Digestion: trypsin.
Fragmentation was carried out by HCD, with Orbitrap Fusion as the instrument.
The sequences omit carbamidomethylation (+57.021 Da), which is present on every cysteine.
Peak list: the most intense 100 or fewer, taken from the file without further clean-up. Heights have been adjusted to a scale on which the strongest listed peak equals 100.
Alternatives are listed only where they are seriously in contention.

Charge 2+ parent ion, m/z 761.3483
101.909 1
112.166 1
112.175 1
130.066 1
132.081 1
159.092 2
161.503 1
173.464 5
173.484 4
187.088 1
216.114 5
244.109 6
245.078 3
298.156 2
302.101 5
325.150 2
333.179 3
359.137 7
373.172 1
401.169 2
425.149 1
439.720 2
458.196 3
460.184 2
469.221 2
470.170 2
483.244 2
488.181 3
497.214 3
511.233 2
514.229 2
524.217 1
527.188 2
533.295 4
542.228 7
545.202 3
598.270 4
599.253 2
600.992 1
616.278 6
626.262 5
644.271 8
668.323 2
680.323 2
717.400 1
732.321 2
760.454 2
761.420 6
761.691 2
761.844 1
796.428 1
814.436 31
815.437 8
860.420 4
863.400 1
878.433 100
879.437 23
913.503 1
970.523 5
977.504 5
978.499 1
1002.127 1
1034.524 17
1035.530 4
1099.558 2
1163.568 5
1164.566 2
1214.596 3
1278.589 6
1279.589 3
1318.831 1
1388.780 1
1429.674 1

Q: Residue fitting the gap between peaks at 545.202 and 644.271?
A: Subtraction gives 99.069, which matches the residue mass of valine (V) (99.068).

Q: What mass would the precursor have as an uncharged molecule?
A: By the relation M = (m/z − 1.00728) × 2, M is 1520.682 Da.

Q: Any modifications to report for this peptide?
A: Yes, it has oxidation on M9.

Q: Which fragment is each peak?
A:
ion	m/z
y3 +GEK	333.179
y5 +SL	533.295
y8 +PTM(ox)	878.433
y8++	439.720
y9 +V	977.504
y10 +G	1034.524
y11 +E	1163.568
y12 +D	1278.589
b2 +GW	244.109
b3 +D	359.137
b4 +E	488.181
b5 +G	545.202
b6 +V	644.271
y8-CH4SO	814.436
y8-H2O	860.420
y9-CH4SO	913.503
y10-CH4SO	970.523
y12-CH4SO	1214.596
b4-H2O	470.170
b5-H2O	527.188
b6-H2O	626.262
a2	216.114
a4	460.184
a6	616.278
int. DE	245.078
int. DEG	302.101
int. DEGV	401.169
W immonium	159.092
y8-CH4SO isotope	815.437
y8 isotope	879.437
y10 isotope	1035.530
y11 isotope	1164.566
y12 isotope	1279.589

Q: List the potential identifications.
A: GWDEGVPTM(ox)SLGEK, very high, 99%

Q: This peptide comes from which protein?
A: peptidylprolyl isomerase (fkh1, B6K626), residues 59 to 72.

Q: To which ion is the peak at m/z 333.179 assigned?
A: Ion y3 is the peak at m/z 333.179: the last 3 residues (GEK), charge 1+.

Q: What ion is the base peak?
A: Identity of m/z 878.433: y8 - the last 8 residues (PTMSLGEK), charge 1+.

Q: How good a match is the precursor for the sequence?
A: With a calculated m/z of 761.3481, the error comes to +0.2 ppm.